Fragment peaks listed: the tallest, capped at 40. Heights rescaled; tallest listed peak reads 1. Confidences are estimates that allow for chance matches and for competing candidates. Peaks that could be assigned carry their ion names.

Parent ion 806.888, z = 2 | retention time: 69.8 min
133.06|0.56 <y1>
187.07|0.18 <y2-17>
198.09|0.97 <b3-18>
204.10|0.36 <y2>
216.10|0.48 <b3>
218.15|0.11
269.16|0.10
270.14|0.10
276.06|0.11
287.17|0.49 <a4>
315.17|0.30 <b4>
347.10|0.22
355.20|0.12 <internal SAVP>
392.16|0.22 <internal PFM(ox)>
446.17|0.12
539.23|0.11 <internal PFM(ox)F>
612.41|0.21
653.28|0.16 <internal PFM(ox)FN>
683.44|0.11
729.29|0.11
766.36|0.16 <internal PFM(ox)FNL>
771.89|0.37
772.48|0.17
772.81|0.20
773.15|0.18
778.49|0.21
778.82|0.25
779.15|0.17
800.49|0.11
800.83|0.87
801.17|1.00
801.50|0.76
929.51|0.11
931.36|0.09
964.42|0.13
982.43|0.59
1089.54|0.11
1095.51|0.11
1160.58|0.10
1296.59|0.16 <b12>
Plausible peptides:
1. GSAVPFM(ox)FNLTDLAN (confidence 90%)
Mods: oxidation on M7
Chemical formula: C72H109N17O23S
Cleavages seen: 5 of 14
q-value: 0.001
Protein: Prohibitin (phb, P72754)
Position in protein: 268-282
Taxon: Synechocystis sp.
Measured neutral mass: 1611.761 Da
Stretches of unproven order: G1-A3, P5-D12

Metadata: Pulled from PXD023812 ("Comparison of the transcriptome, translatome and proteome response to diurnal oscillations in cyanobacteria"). The origin of the sample is Synechocystis sp. PCC 6803 substr. GT-I. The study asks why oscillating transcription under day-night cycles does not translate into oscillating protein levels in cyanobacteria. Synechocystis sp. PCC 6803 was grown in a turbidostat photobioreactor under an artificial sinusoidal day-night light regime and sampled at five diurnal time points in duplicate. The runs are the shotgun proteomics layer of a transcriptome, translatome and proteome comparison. Conditions of this sample: strain: PCC 6803 substrain GT-I; material: cells; medium: BG-11; setting: turbidostat photobioreactor, artificial day-night light regime, 7% CO2. Digestion protease: trypsin. Recorded with HCD fragmentation (instrument: Q Exactive HF).